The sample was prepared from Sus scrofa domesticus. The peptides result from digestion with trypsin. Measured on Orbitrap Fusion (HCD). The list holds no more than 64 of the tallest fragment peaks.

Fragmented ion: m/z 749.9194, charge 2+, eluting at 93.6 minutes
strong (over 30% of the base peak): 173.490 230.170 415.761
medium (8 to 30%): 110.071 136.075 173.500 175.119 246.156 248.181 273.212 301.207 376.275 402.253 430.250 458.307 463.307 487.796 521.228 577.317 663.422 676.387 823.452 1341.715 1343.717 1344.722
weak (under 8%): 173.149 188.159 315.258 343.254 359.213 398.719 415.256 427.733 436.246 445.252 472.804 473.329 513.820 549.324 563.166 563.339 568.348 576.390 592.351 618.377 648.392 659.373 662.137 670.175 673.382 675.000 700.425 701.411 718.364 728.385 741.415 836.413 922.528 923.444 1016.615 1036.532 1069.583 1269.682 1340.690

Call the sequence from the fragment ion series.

The precursor, m/z 749.9194 with charge state 2+, has neutral mass 1497.824 Da.

y series read C-terminus first; origin at water plus a proton (19.018):
y1 376.275: +357.257 = K(+229.16)
y2 463.307: +87.032 = S
y3 576.390: +113.083 = L/I
y4 663.422: +87.032 = S
y5 823.452: +160.030 = C(+57.02)
y6 922.528: +99.076 = V
y7 1069.583: +147.055 = F
Final y -> MH+: 429.25 = a gap (could be A + E, after taking off the terminal +229.16, in either order)

b ions, from the N-terminus, starting at a proton (1.007):
b1 301.207: +300.200 = A with the terminal +229.16
b2 430.250: +129.043 = E
b3 577.317: +147.067 = F
b4 676.387: +99.070 = V
b5 836.413: +160.026 = C(+57.02)
b6 923.444: +87.031 = S
b7 1036.532: +113.088 = L/I
From: last b ion; to: whole peptide (MH+ - H2O); difference: 444.29 = a gap (could be K(+229.16) + S, in either order)

Peptide: (tmt)-AEFVC(cam)SISK(tmt) | calculated mass: 1497.827 Da. Telling L from I takes more than these masses.

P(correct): 0.99
Fragment annotation: 230.170 whole tag; 273.212 a1; 301.207 b1; 376.275 y1; 402.253 a2; 430.250 b2; 463.307 y2; 549.324 a3; 576.390 y3; 577.317 b3; 648.392 a4; 663.422 y4; 676.387 b4; 823.452 y5; 836.413 b5; 922.528 y6; 923.444 b6; 1036.532 b7; 1069.583 y7